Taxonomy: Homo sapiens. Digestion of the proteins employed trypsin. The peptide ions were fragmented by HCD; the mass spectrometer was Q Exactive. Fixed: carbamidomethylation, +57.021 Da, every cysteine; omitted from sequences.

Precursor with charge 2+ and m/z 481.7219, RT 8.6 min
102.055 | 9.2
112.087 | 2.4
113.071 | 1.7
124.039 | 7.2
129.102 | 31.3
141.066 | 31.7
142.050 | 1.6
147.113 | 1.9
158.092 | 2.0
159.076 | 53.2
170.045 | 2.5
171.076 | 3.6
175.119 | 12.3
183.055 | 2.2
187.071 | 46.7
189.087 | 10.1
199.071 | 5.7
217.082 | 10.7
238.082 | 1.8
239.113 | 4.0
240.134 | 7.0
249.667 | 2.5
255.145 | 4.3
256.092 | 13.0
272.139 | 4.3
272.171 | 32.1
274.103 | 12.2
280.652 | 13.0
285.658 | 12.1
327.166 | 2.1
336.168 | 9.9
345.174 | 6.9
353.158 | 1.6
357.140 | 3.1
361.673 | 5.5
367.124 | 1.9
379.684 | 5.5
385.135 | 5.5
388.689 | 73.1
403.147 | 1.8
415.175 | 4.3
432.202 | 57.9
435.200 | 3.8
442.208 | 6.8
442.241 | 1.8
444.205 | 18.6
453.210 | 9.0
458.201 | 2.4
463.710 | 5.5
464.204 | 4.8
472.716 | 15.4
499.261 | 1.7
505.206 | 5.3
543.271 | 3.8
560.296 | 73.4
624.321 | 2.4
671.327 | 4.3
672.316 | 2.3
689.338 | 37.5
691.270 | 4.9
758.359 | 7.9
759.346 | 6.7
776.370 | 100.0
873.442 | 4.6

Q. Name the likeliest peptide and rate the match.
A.
1. GESEKCPR (very strong, 99%)

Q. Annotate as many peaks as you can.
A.
776.370  y_6
560.296  y_4
388.689  y_6 2+
432.202  y_3
159.076  a_2
187.071  b_2
689.338  y_5
272.171  y_2
444.205  y_7-H2O 2+
472.716  prec-H2O 2+
256.092  b_3-H2O
280.652  y_4 2+
175.119  y_1
274.103  b_3
217.082  int(ES)
189.087  int(ES-CO)
336.168  y_5-H2O 2+
102.055  imm E
453.210  y_7 2+
758.359  y_6-H2O
345.174  y_5 2+
759.346  y_6-NH3
199.071  int(ES-H2O)
379.684  y_6-H2O 2+
385.135  b_4-H2O
505.206  int(SEKC)
691.270  b_6
415.175  y_3-NH3
671.327  y_5-H2O
272.139  y_4-NH3 2+
255.145  y_2-NH3
543.271  y_4-NH3
112.087  imm R-NH3
672.316  y_5-NH3
158.092  y_1-NH3
403.147  b_4